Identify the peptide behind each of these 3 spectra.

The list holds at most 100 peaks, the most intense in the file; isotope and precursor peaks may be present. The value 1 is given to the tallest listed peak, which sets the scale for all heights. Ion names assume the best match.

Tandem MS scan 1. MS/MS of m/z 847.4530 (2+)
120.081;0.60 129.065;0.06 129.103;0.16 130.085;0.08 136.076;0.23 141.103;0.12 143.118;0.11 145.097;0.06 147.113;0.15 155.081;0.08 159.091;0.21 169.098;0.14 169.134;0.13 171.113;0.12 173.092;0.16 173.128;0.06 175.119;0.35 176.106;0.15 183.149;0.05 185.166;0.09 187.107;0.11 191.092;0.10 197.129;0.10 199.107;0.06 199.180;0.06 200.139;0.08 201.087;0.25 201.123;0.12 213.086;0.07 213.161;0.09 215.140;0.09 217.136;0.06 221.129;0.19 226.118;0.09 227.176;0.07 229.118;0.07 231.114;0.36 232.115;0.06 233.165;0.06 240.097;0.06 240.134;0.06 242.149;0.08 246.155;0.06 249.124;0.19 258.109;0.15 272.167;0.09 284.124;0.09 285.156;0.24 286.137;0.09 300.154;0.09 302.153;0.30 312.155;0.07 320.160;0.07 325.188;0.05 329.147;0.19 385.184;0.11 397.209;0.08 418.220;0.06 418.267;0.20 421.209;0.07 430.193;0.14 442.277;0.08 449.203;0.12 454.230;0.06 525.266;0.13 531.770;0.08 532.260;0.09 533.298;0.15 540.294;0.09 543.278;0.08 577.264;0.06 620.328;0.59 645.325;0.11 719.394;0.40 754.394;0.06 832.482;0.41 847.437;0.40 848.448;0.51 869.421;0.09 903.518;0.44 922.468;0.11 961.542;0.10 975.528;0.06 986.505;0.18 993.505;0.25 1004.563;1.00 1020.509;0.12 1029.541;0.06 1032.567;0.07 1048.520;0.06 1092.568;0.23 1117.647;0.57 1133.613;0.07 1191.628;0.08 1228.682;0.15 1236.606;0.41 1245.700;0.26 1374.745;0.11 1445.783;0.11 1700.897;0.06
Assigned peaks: 147.113: y1; 418.267: y4; 533.298: y5; 620.328: y6; 719.394: y7; 832.482: y8; 903.518: y9; 1004.563: y10; 1117.647: y11; 1245.700: y12; 1374.745: y13; 1445.783: y14; 249.124: b2; 320.160: b3; 449.203: b4; 577.264: b5; 975.528: b9; 129.103: y1-18; 130.085: y1-17; 1228.682: y12-17; 231.114: b2-18; 302.153: b3-18; 221.129: a2; 421.209: a4; 143.118: internal GL-28; 145.097: internal TA-28; 155.081: internal TA-18; 169.098: internal VS-18; 171.113: internal GL; 173.092: internal TA; 185.166: internal LV-28; 187.107: internal VS; 197.129: internal LT-18; 201.087: internal AE; 213.161: internal LV; 215.140: internal LT; 240.097: internal EQ-18; 242.149: internal QL; 258.109: internal EQ; 329.147: internal AEQ; 430.193: internal TAEQ; 120.081: immonium F; 232.115: b2-18 M+1
Shortlist:
1. FTAEQLTALVSDTGLK (confidence 0.99)
Modified residues: none | Intensity explained: 56% | Protein's organism: Streptomyces rimosus

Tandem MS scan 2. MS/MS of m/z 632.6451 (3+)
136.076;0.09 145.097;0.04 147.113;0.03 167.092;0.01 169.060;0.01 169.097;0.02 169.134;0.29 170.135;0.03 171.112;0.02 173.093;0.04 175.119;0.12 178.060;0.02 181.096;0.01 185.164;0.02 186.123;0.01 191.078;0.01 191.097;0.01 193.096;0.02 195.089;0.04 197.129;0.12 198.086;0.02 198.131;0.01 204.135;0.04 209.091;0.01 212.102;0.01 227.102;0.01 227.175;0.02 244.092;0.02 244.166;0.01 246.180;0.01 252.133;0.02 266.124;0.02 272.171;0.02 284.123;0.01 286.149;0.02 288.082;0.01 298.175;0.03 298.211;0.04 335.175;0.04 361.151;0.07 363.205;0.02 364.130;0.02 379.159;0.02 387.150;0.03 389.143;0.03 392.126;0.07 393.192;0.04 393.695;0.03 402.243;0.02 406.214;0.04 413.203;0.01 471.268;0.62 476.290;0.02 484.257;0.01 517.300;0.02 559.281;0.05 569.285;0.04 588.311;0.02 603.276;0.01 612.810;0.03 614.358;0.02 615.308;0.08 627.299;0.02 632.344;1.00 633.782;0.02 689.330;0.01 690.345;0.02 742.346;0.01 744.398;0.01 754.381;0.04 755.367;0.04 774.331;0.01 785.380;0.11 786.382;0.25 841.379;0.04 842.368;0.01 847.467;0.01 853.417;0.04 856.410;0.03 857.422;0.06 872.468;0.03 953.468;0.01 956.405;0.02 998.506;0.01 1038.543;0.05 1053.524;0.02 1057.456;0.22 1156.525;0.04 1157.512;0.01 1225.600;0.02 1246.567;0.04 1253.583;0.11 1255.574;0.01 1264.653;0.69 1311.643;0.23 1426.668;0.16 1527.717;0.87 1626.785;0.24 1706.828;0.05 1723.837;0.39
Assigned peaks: 175.119: y1; 471.268: y5; 754.381: y8; 484.257: y10(2+); 1038.543: y11; 612.810: y13(2+); 1311.643: y14; 1426.668: y15; 1527.717: y16; 1626.785: y17; 1723.837: y18; 173.093: b2; 286.149: y3-17; 853.417: y18-18(2+); 252.133: b3-18; 145.097: a2; 169.097: internal PA; 169.134: internal PV-28; 197.129: internal PV; 284.123: internal PAD; 298.175: internal TPV; 413.203: internal PVTD; 170.135: internal PV-28 M+1; 198.131: internal PV M+1
Shortlist:
1. ATPVTDSGEAGRPADPAAGR (confidence 0.99)
Modified residues: none | Intensity explained: 45% | Protein's organism: Streptomyces rimosus

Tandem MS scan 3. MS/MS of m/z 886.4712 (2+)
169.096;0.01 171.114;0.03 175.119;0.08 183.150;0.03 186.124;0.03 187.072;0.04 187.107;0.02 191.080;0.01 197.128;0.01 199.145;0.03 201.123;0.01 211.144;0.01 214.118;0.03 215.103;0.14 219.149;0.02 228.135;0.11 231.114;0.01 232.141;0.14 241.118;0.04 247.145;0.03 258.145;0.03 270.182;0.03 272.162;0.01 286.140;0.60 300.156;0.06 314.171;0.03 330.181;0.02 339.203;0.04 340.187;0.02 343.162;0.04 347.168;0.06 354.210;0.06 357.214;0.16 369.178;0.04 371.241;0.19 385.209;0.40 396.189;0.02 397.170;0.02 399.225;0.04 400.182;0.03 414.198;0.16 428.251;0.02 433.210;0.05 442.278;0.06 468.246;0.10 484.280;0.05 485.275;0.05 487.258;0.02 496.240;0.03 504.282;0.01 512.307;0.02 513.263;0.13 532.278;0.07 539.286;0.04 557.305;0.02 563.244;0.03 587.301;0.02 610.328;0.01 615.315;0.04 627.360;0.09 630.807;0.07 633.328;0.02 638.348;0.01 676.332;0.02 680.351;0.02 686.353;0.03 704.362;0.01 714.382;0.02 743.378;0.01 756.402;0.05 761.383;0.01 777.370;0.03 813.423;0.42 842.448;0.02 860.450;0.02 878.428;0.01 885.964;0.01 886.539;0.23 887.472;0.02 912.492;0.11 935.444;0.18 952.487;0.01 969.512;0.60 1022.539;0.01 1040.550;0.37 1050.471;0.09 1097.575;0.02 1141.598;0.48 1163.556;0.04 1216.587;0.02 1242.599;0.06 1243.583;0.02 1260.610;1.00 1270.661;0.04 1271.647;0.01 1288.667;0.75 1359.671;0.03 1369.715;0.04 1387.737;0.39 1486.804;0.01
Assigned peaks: 175.119: y1; 371.241: y3; 442.278: y4; 627.360: y6; 756.402: y7; 813.423: y8; 912.492: y9; 969.512: y10; 1040.550: y11; 1141.598: y12; 1288.667: y13; 1387.737: y14; 1486.804: y15; 215.103: b2; 286.140: b3; 385.209: b4; 484.280: b5; 860.450: b9; 354.210: y3-17; 610.328: y6-17; 952.487: y10-17; 1022.539: y11-18; 1270.661: y13-18; 1271.647: y13-17; 1369.715: y14-18; 714.382: b7-18; 842.448: b9-18; 1242.599: b13-17; 187.107: a2; 258.145: a3; 357.214: a4; 169.096: internal AP; 171.114: internal AV; 187.072: internal DA; 197.128: internal PV; 199.145: internal VV; 214.118: internal GVG; 219.149: internal VF-28; 228.135: internal AGV; 247.145: internal VF; 270.182: internal AVV; 339.203: internal AAPV; 343.162: internal GVGE; 400.182: internal VGEN
Shortlist:
1. VDAVVFTAGVGENAAPVR (confidence 0.99)
Modified residues: none | Intensity explained: 63% | Protein's organism: Streptomyces rimosus

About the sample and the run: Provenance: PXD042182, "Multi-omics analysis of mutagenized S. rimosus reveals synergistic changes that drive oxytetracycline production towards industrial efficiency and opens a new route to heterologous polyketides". The origin of the sample is Streptomyces rimosus subsp. rimosus. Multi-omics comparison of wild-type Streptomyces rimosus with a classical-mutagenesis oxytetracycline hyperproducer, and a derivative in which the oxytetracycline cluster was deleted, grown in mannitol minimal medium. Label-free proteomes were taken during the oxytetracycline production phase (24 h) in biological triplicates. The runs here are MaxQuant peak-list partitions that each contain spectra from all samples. Enzyme used for proteolysis: trypsin. MS/MS acquired on Q Exactive HF. Multiply charged fragments may be listed at their singly charged m/z, since the data were charge-deconvoluted.